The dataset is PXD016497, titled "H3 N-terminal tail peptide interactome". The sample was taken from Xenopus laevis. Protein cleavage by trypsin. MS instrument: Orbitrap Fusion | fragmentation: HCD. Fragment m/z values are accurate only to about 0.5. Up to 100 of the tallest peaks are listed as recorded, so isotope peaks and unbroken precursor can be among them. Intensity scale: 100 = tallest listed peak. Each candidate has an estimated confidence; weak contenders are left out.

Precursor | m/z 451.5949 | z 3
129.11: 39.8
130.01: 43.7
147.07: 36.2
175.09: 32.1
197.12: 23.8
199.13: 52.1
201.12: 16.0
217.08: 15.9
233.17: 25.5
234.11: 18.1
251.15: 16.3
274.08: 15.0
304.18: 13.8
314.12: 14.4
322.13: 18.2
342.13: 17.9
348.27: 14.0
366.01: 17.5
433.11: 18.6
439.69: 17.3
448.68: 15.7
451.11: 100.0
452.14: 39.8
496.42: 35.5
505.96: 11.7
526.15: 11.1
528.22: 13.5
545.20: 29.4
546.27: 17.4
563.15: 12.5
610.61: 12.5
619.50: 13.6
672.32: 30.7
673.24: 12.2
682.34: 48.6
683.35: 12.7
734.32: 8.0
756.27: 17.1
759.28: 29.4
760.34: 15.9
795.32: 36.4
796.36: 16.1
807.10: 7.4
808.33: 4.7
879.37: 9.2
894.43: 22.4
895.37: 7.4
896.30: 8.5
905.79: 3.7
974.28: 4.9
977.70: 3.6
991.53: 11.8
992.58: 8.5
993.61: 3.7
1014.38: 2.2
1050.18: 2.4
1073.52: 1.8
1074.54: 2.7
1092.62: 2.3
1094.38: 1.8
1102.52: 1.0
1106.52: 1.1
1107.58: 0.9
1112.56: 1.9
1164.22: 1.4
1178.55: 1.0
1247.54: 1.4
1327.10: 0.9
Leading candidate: IFTPVLHQLER
How sure: 0.99
Runners-up: n/a
Mods: none | Calculated mass: 1351.7612 Da | Error: +1.2 ppm | Matched intensity: 30% | Bonds covered: 8 of 10 | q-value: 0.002 | Source protein: Glucose-6-phosphate 1-dehydrogenase (g6pd.L, A0A8J1LEI1) | Protein positions: 477-487 | Observed mass: 1351.763 Da
Marked peaks: 175.09 y1, 304.18 y2, 545.20 y4, 682.34 y5, 342.13 y5++, 795.32 y6, 894.43 y7, 991.53 y8, 496.42 y8++, 1092.62 y9, 1178.55 b10, 528.22 y4-NH3, 1074.54 y9-H2O, 233.17 a2, 683.35 y5 isotope, 796.36 y6 isotope, 895.37 y7 isotope, 992.58 y8 isotope